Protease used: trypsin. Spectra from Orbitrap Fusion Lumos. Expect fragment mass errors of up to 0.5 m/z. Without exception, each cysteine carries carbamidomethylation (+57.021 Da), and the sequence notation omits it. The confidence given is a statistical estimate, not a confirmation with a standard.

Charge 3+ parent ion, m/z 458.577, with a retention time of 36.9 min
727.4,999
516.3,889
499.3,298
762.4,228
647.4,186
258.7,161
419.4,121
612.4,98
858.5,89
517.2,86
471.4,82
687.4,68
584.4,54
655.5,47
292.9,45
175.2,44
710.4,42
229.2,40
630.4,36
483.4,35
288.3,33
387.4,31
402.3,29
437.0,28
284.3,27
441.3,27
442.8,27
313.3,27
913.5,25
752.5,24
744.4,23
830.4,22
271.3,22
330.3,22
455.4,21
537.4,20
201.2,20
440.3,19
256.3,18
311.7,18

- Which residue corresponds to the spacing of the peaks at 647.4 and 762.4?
  Delta = 115.0; match: aspartate (D) (residue mass 115.0).

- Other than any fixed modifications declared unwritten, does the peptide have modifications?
  No modification to report.

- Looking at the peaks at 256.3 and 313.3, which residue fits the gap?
  The interval measures 57.0 and matches glycine (G), residue mass 57.0.

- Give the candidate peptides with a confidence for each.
  RVGWLDMPMLR 99%

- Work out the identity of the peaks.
  b6 at 727.4; y4 at 516.3; b4 at 499.3; y6 at 762.4; y5 at 647.4; y4++ at 258.7; y3 at 419.4; b5 at 612.4; b7 at 858.5; y4 isotope at 517.2; a4 at 471.4; y1 at 175.2; b6-NH3 at 710.4; y2 at 288.3; y3-NH3 at 402.3; b3 at 313.3; y6-H2O at 744.4; y2-NH3 at 271.3; b2 at 256.3

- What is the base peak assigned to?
  m/z: 727.4 | Ion: b6 | Description: the first 6 residues (RVGWLD), charge 1+

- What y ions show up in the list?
  y1, y2, y3, y4, y5 and y6.

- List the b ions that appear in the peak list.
  b2, b3, b4, b5, b6 and b7.